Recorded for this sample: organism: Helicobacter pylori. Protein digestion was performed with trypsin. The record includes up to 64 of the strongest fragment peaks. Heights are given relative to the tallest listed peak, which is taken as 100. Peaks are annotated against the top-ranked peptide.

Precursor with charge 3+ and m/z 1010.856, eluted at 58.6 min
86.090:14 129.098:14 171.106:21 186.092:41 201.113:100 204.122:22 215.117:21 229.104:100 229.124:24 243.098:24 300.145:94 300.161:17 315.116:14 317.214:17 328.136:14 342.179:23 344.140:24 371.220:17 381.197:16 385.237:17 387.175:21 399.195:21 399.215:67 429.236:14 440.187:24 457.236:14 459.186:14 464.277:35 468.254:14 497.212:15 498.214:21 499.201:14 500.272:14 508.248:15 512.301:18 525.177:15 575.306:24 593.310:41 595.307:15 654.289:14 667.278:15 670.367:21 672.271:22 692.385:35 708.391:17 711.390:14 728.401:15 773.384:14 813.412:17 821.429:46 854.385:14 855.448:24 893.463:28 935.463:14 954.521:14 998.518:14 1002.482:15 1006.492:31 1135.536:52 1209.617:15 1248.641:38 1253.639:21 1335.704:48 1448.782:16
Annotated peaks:
ion	m/z
y3 +LGK	317.214
y4 +F	464.277
y6 +VE	692.385
y7 +E	821.429
y9 +NA	1006.492
y10 +E	1135.536
y11 +L	1248.641
y12 +S	1335.704
y13 +L	1448.782
y23++	1209.617
b3 +DIA	300.161
b4 +V	399.215
b5 +L	512.301
b7 +TG	670.367
b9 +GQ	855.448
b10 +V	954.521
y5-H2O	575.306
Call: DIAVLTGGQVISEELGLSLENAEVEFLGK
ID confidence: strong
Competing matches: none
Chemical formula: C134H220N32O47 | Matched intensity: 32% | Backbone bonds with an ion: 16 of 28 | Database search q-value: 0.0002 | Protein match: Chaperonin GroEL (groL, B2RGA9) | Species: Helicobacter pylori | Order taken from the database: D1-A3, G8-Q9, I11-G16, N21-A22, V24-E25, L27-K29